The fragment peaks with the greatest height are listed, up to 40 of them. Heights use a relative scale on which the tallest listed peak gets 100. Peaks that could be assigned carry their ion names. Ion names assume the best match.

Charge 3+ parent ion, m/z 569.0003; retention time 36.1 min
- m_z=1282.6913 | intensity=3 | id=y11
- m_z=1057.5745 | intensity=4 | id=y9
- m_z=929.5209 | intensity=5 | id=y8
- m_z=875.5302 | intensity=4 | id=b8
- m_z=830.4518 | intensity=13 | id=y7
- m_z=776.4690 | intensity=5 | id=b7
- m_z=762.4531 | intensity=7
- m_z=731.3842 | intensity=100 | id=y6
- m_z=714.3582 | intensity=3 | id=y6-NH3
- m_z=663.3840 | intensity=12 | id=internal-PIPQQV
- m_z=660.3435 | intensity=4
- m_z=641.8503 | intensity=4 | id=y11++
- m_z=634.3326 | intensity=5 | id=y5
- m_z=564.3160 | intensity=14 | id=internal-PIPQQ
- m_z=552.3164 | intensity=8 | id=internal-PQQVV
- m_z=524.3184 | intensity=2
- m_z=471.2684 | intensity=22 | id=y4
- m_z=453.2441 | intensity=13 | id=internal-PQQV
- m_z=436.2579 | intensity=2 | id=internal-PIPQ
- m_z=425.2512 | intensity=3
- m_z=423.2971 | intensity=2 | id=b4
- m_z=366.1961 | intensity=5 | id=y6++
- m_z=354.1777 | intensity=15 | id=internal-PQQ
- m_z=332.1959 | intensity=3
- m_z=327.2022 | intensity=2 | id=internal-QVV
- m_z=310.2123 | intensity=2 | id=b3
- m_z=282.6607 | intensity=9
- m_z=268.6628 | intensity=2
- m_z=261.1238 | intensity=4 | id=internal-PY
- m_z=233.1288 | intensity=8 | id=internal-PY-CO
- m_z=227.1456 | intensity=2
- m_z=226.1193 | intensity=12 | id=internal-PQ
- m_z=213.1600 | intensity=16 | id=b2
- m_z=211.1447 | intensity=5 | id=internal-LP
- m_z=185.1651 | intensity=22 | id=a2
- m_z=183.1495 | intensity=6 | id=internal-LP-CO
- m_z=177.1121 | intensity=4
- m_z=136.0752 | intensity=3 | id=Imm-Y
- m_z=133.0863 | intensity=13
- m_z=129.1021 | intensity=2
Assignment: VLPIPQQVVPYPQRA
P(correct): 0.99
Competing matches: none
Formula: C80H129N21O20 | Calculated monoisotopic mass: 1703.9723 Da | Error: +4.0 ppm | Share of listed intensity explained: 86% | Species: Homo sapiens | Observed mass: 1703.979 Da | Order not fixed by the main ion series: V1-L2, P5-Q6, P12-A15

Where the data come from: This one is from Homo sapiens. The sample: material: breast milk. The technique used to fragment the peptides was HCD.